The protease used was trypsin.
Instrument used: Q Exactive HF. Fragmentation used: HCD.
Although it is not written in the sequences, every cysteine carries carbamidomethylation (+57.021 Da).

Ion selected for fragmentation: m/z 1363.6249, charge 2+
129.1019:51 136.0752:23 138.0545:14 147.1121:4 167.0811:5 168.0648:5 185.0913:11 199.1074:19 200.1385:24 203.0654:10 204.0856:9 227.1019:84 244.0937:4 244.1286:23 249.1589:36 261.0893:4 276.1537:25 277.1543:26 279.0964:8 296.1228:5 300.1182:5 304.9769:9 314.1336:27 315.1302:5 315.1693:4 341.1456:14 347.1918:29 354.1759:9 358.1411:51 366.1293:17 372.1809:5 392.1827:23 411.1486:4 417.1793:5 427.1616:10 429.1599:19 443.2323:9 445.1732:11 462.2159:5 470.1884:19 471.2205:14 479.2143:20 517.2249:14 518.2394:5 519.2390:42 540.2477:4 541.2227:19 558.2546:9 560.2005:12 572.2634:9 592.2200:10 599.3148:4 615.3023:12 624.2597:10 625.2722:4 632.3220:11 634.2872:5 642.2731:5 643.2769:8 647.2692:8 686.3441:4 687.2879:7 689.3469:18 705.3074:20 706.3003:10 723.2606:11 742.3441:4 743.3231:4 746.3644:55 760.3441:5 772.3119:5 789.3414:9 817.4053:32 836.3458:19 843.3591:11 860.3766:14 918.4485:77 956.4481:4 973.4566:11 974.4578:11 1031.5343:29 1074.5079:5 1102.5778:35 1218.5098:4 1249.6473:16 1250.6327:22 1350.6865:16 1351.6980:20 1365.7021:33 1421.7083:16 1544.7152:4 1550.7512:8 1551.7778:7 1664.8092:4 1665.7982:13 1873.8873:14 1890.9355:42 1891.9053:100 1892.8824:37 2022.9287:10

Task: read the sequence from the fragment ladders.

Precursor m/z 1363.6249 at 2+ works out to 2725.235 Da neutral mass.

Take water plus a proton (19.018) as the start and read the y series from the C-terminus:
y2 276.1537: +257.1359 = a mass that would fit A + W, or E + K, or R + T
y3 347.1918: +71.0381 = A
y4 462.2159: +115.0241 = D
y5 519.2390: +57.0231 = G
y6 632.3220: +113.0830 = L/I
y7 689.3469: +57.0249 = G
y8 746.3644: +57.0175 = G
y9 817.4053: +71.0409 = A
y10 918.4485: +101.0432 = T
y11 1031.5343: +113.0858 = L/I
y12 1102.5778: +71.0435 = A
y13 1249.6473: +147.0695 = F
y14 1350.6865: +101.0392 = T
y15 1421.7083: +71.0218 = A
y16 1550.7512: +129.0429 = E
y17 1664.8092: +114.0580 = N
MH+ exceeds the last y ion by 1061.43, corresponding to a gap of unknown composition

Start at 1.007 (a proton) and follow the b series from the N-terminus:
b2 277.1543: +276.1470 = a mass that would fit L/I + Y
b3 392.1827: +115.0284 = D
b4 479.2143: +87.0316 = S
b6 705.3074: +226.0931 = a mass that would fit E + P
b7 836.3458: +131.0384 = M

Across the two ladders, b 836.3458 to the complement of y 1664.8092: 226.09 = a mass that would fit E + P

The steps fix <gap 276.1470>DS<gap 226.0931>M<gap 226.09>NEATFALTAGGLGDA<gap 257.1359>, where a mass stands for residues that they leave open. I and L are not distinguished.

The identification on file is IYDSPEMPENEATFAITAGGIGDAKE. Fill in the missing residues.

IY accounts for the 276.1470 gap (calc. 276.147).
PE accounts for the 226.0931 gap (calc. 226.095).
PE accounts for the 226.09 gap (calc. 226.095).
KE accounts for the 257.1359 gap (calc. 257.138).
Peptide mass: 2725.243 Da (calculated).

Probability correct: 0.99
Interpreted peaks: 276.1537 -> y2, 347.1918 -> y3, 462.2159 -> y4, 519.2390 -> y5, 632.3220 -> y6, 689.3469 -> y7, 746.3644 -> y8, 817.4053 -> y9, 918.4485 -> y10, 1031.5343 -> y11, 1102.5778 -> y12, 1249.6473 -> y13, 1350.6865 -> y14, 1421.7083 -> y15, 1550.7512 -> y16, 1664.8092 -> y17, 277.1543 -> b2, 392.1827 -> b3, 479.2143 -> b4, 705.3074 -> b6, 836.3458 -> b7, 615.3023 -> y6-NH3, 1873.8873 -> y19-NH3, 558.2546 -> b5-H2O, 687.2879 -> b6-H2O, 249.1589 -> a2, 167.0811 -> internal SP-H2O, 185.0913 -> internal SP, 199.1074 -> internal PE-CO, 200.1385 -> internal AK, 203.0654 -> internal DS, 227.1019 -> internal PE, 244.0937 -> internal EN, 261.0893 -> internal EM, 279.0964 -> internal YD, 296.1228 -> internal SPE-H2O, 300.1182 -> internal DSP, 314.1336 -> internal SPE, 315.1302 -> internal NEA, 341.1456 -> internal PEN, 358.1411 -> internal PEM, 366.1293 -> internal YDS, 429.1599 -> internal DSPE, 445.1732 -> internal SPEM, 470.1884 -> internal PENE, 541.2227 -> internal PENEA, 642.2731 -> internal PENEAT, 136.0752 -> immonium Y, 1351.6980 -> y14 13C